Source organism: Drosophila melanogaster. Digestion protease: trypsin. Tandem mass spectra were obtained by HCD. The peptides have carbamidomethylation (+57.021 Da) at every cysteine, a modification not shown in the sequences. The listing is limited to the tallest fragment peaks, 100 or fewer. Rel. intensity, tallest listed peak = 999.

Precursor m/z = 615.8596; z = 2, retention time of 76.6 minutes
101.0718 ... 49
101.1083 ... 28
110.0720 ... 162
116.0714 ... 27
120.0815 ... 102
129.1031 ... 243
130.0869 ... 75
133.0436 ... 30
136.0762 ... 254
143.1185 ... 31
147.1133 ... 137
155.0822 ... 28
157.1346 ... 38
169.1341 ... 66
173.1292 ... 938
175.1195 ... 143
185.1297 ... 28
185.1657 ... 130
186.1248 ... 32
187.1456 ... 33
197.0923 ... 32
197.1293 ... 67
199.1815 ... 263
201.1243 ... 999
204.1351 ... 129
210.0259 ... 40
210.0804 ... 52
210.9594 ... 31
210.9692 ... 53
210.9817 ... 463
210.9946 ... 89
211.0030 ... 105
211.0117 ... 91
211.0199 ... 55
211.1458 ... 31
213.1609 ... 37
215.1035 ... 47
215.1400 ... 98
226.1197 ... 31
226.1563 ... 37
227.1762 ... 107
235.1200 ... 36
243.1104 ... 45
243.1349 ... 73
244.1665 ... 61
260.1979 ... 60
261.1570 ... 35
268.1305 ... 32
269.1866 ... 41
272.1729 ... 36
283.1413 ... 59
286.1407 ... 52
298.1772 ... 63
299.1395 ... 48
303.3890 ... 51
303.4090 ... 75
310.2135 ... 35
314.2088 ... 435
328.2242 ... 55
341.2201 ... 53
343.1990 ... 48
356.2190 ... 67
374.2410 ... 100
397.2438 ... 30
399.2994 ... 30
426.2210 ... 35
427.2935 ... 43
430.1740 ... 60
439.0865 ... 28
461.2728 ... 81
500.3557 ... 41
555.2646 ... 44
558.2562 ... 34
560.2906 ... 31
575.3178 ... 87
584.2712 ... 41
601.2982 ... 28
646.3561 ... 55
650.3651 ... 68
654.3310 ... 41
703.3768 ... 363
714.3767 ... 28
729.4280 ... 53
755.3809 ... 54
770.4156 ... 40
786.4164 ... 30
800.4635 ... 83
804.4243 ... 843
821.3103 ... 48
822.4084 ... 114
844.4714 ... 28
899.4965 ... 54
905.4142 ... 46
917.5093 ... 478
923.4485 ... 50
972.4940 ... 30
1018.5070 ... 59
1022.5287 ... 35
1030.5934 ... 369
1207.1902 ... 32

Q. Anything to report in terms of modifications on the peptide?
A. None.

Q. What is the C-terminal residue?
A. The residue is lysine (K).

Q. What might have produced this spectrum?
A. TVIITGANSGIGK
Confidence: confident
Not ruled out: nothing close

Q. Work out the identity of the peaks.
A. 147.1133 is y1; 204.1351 is y2; 374.2410 is y4; 461.2728 is y5; 575.3178 is y6; 646.3561 is y7; 703.3768 is y8; 804.4243 is y9; 917.5093 is y10; 1030.5934 is y11; 201.1243 is b2; 314.2088 is b3; 427.2935 is b4; 129.1031 is y1-H2O; 130.0869 is y1-NH3; 186.1248 is y2-H2O; 786.4164 is y9-H2O; 899.4965 is y10-H2O; 173.1292 is a2; 399.2994 is a4; 185.1657 is int(VI-CO); 187.1456 is int(IT-CO); 197.1293 is int(IT-H2O); 199.1815 is int(II-CO); 213.1609 is int(VI); 215.1400 is int(IT); 227.1762 is int(II); 243.1104 is int(GAN); 310.2135 is int(IIT-H2O); 328.2242 is int(IIT); 343.1990 is int(ITGA); 101.1083 is Imm-K

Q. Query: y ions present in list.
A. y1, y2, y4, y5, y6, y7, y8, y9, y10 and y11.

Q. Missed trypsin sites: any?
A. Missed cleavages: none.

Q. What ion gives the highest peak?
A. The peak at m/z 201.1243 belongs to b2, i.e. the first 2 residues (TV), charge 1+.